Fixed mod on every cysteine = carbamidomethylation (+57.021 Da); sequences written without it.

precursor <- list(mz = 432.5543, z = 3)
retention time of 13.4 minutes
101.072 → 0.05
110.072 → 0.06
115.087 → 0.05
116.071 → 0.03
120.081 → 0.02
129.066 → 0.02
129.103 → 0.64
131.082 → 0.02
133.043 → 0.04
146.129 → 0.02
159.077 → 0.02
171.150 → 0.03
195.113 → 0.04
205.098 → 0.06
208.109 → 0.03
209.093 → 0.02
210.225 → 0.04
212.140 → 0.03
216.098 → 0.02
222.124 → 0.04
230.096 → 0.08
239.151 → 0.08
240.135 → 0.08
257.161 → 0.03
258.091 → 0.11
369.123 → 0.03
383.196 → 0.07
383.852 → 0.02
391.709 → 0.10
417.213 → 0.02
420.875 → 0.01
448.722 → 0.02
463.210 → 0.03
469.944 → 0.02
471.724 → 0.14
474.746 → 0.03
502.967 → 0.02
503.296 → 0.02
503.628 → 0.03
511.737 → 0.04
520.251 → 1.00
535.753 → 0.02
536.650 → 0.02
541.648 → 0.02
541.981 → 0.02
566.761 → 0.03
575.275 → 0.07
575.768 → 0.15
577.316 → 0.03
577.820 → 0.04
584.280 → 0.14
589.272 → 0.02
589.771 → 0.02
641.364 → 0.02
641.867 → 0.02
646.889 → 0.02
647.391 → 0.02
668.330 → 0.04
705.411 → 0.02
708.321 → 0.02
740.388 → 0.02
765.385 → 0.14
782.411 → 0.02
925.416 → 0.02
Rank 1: KQPCPPRRCP
ID confidence: confident
Alternatives: none in contention
Share of listed intensity explained: 56%
Backbone bonds with an ion: 5 of 9
Observed mass: 1294.641 Da
Stretches of unproven order: P5-C9
Labelled peaks:
* 520.251 = y8 2+
* 575.768 = y9-NH3 2+
* 471.724 = y7 2+
* 584.280 = y9 2+
* 765.385 = y6-NH3
* 258.091 = y2-H2O
* 391.709 = y6 2+
* 239.151 = b2-H2O
* 240.135 = b2-NH3
* 383.196 = y6-NH3 2+
* 101.072 = Q immonium
* 668.330 = y5-NH3
* 133.043 = C(cam) immonium
* 511.737 = y8-NH3 2+
* 195.113 = internal PP
* 116.071 = y1
* 257.161 = b2
* 463.210 = y7-NH3 2+
* 782.411 = y6
* 925.416 = y7-NH3

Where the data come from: Material from Macrostomum lignano was analysed. Conditions of this sample: strain: DV1; material: tail tissue; extract: deglycosylated. Proteins were digested with Lys-N. Setup: Q Exactive, HCD.